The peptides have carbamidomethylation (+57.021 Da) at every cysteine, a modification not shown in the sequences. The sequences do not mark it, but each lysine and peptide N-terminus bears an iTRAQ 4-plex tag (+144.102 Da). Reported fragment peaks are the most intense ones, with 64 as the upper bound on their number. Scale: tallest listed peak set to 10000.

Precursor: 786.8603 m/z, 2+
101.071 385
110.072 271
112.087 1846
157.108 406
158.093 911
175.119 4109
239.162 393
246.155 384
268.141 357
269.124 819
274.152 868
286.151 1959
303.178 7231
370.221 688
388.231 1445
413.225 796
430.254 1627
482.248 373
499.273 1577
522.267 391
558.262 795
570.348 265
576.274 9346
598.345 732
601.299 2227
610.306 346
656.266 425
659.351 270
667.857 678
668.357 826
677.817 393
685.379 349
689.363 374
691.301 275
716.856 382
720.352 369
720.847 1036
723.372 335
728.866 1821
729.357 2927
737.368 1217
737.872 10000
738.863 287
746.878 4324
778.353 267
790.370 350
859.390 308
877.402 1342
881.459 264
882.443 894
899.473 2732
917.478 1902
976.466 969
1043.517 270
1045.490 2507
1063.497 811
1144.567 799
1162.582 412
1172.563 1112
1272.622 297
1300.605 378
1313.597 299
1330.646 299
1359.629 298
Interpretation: ERS[+79.9663]VSVDSGEQR 99%
Calculated mass: 1571.7063 Da
Explained intensity: 67%
From protein: B-cell CLL/lymphoma 9-like protein (Bcl9l, Q67FY2)
Species: Mus musculus
Order not fixed by the main ion series: S8-E10
Interpreted peaks:
175.119  y1
303.178  y2
576.274  y5
691.301  y6
790.370  y7
877.402  y8
976.466  y9
274.152  b1
430.254  b2
157.108  y1-H2O
158.093  y1-NH3
286.151  y2-NH3
558.262  y5-H2O
859.390  y8-H2O
1045.490  y10-H3PO4
601.299  y11-H3PO4^2
413.225  b2-NH3
499.273  b3-H3PO4
598.345  b4-H3PO4
685.379  b5-H3PO4
899.473  b7-H3PO4
1043.517  b9-H3PO4
522.267  b9-H3PO4^2
1172.563  b10-H3PO4
246.155  a1
737.872  parent-H3PO4^2
778.353  parent-NH3^2
101.071  imm Q
112.087  imm R-NH3

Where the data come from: Source organism: Mus musculus. Recorded for this sample: material: primary astrocytes; extract: singly phosphorylated peptides; fraction: 2. Digestion was done with trypsin. Acquired on Q Exactive.